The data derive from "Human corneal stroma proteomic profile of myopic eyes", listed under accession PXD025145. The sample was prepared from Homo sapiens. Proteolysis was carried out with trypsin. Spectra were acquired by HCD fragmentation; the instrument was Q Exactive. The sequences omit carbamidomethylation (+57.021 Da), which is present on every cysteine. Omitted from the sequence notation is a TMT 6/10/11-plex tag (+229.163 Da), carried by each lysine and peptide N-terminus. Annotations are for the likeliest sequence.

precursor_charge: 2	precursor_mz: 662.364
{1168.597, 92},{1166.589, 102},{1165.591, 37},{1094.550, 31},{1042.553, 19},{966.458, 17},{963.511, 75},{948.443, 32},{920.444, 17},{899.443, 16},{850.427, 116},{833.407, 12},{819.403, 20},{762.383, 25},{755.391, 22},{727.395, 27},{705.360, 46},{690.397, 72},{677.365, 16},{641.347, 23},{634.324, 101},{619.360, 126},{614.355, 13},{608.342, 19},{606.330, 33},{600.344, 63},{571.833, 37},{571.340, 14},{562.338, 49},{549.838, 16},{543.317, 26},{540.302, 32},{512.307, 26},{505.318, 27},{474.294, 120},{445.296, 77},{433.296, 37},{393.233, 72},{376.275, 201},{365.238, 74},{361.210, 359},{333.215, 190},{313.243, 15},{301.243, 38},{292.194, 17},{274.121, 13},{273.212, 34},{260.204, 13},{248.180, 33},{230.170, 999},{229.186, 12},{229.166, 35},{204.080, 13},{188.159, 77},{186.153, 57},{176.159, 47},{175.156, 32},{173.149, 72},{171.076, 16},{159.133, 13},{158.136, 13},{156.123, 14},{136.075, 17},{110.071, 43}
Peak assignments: y1 +K 376.275 | y2 +E 505.318 | y3 +G 562.338 | y4 +G 619.360 | y5 +A 690.397 | y6 +C 850.427 | y7 +I 963.511 | b1 +M 361.210 | b2 +I 474.294 | b3 +C 634.324 | b4 +A 705.360 | b5 +G 762.383 | b6 +G 819.403 | b7 +E 948.443 | y6-NH3 833.407 | a1 333.215 | a3 606.330 | a4 677.365 | tag ion 230.170
Likeliest peptide: MICAGGEK
Match probability: 99%
Formula: C50[13C]8H100N12[15N]2O16S2; Theoretical neutral mass: 1322.7092 Da; Explained intensity: 63%; Bonds covered: 7 of 7; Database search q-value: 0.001; Protein: Complement C1s subcomponent (C1S, P09871); Location: 616-623; Species: Homo sapiens; Neutral mass: 1322.713 Da; Specificity: one end was not made by the enzyme; Order not fixed by the main ion series: none